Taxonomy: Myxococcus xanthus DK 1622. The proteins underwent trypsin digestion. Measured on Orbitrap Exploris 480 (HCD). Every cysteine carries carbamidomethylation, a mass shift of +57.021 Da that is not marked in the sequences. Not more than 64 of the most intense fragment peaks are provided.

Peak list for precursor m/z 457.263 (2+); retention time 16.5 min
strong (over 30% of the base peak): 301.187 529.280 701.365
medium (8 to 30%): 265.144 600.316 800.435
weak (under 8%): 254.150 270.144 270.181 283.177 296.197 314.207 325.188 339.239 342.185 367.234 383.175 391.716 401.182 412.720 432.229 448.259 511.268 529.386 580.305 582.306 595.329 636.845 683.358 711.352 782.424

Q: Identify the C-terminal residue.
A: It is lysine (K).

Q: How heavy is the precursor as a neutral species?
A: It is 912.511 Da, since (m/z − 1.00728) × 2 gives that value.

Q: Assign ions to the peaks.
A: 265.144 y5++, 270.144 TAP internal, 283.177 y3-H2O, 296.197 b3-H2O, 301.187 y3, 314.207 b3, 342.185 y7-H2O++, 367.234 b4-H2O, 383.175 PMPG internal, 391.716 y8-H2O++, 432.229 y4, 448.259 precursor-H2O++, 529.280 y5, 595.329 b6-H2O, 600.316 y6, 683.358 y7-H2O, 701.365 y7, 782.424 y8-H2O, 800.435 y8

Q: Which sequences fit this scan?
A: LVTAPMPGK
Assignment confidence: 99%

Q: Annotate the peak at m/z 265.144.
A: m/z 265.144 is y5++: the last 5 residues (PMPGK), charge 2+.

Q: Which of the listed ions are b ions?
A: b3.

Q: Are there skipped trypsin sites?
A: There are none.

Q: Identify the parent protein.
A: Biotin/lipoic acid binding domain protein (MXAN_1110, Q1DDA3), residues 102 to 110.